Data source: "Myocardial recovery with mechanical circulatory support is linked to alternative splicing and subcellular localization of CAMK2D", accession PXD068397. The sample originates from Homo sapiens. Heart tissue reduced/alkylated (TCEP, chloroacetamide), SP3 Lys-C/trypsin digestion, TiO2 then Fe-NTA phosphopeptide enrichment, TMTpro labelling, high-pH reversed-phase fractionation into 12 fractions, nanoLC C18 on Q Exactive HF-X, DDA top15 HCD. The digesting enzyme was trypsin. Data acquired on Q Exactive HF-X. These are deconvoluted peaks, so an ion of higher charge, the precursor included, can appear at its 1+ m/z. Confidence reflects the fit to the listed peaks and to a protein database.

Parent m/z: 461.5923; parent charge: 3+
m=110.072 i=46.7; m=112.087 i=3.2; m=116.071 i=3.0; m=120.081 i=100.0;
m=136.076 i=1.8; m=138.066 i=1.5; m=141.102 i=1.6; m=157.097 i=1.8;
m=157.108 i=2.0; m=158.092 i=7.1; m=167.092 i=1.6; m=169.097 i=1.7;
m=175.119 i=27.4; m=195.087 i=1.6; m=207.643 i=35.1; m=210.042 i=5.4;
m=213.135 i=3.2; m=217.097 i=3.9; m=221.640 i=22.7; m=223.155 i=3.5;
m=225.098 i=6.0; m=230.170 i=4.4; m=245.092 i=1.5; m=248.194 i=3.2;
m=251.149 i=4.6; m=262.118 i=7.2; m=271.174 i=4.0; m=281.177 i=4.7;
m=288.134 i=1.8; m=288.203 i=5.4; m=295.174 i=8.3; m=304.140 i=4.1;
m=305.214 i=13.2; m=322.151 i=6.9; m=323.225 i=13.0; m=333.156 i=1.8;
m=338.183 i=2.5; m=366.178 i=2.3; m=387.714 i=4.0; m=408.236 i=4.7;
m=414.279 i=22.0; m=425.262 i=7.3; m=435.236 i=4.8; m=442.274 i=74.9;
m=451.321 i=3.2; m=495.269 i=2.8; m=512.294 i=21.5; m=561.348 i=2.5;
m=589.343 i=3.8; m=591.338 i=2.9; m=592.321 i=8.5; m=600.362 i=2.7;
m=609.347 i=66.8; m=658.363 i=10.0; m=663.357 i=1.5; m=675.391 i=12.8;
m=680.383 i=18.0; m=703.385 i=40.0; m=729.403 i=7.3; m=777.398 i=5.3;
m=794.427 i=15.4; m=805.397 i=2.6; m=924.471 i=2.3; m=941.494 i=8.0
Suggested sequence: [+304.2071]-HFNAPSHIR (0.99)
Mods: a TMTpro tag on the N-terminus; Elemental formula: C56[13C]7H96N18[15N]2O15; Mass error: +0.8 ppm; Share of listed intensity explained: 84%; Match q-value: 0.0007; Source protein: Large ribosomal subunit protein uL24 (RPL26, P61254); Protein positions: 18-26; Protein's organism: Homo sapiens
Matched peaks: 110.072 = imm. H | 112.087 = imm. R-NH3 | 120.081 = imm. F | 141.102 = int. AP-CO | 157.108 = y1-H2O+ | 158.092 = y1-NH3+ | 169.097 = int. AP | 175.119 = y1+ | 213.135 = y3++ | 221.640 = b1++ | 223.155 = int. HI-CO | 225.098 = int. SH | 251.149 = int. HI | 262.118 = int. FN | 271.174 = y2-NH3+ | 288.203 = y2+ | 295.174 = b2++ | 304.140 = int. PSH-H2O | 305.214 = tag ion | 322.151 = int. PSH | 333.156 = int. FNA | 338.183 = int. SHI | 387.714 = b4++ | 408.236 = y3-NH3+ | 414.279 = a1+ | 425.262 = y3+ | 435.236 = int. PSHI | 442.274 = b1+ | 495.269 = y4-NH3+ | 512.294 = y4+ | 561.348 = a2+ | 589.343 = b2+ | 591.338 = y5-H2O+ | 592.321 = y5-NH3+ | 609.347 = y5+ | 663.357 = y6-NH3+ | 675.391 = a3+ | 680.383 = y6+ | 703.385 = b3+ | 777.398 = y7-NH3+ | 794.427 = y7+ | 924.471 = y8-NH3+ | 941.494 = y8+